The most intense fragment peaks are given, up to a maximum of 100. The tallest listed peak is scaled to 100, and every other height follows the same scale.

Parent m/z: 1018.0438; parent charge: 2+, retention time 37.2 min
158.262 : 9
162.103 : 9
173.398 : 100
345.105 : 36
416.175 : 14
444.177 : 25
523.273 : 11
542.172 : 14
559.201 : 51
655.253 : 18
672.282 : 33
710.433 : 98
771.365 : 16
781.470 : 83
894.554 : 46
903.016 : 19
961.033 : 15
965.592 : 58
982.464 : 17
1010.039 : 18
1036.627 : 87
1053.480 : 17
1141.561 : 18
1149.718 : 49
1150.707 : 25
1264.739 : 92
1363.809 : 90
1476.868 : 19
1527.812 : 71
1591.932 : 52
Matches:
  DDNVDIVDLAALAPNRPVK - 99%
Modifications: none; Elemental formula: C88H147N25O30; Precursor error: -0.7 ppm; Intensity explained: 72%; Backbone bonds with an ion: 12 of 18; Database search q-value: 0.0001; Organism: Ferrimicrobium acidiphilum; Order not shown by the fragments: P14-K19
Ion assignments:
ion	m/z
y6	710.433
y7	781.470
y8	894.554
y9	965.592
y10	1036.627
y11	1149.718
y12	1264.739
y13	1363.809
y15	1591.932
y17 2+	903.016
b3	345.105
b4	444.177
b5	559.201
b6	672.282
b5-NH3	542.172
b6-NH3	655.253
b10-NH3	1053.480

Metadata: The sample was prepared from Ferrimicrobium acidiphilum DSM 19497. Experimental condition: run type: fraction series; strain: DSM 19497; material: cells; fraction: basic reverse phase fraction 09. Digested with trypsin. Instrument = Orbitrap Fusion; fragmentation = HCD.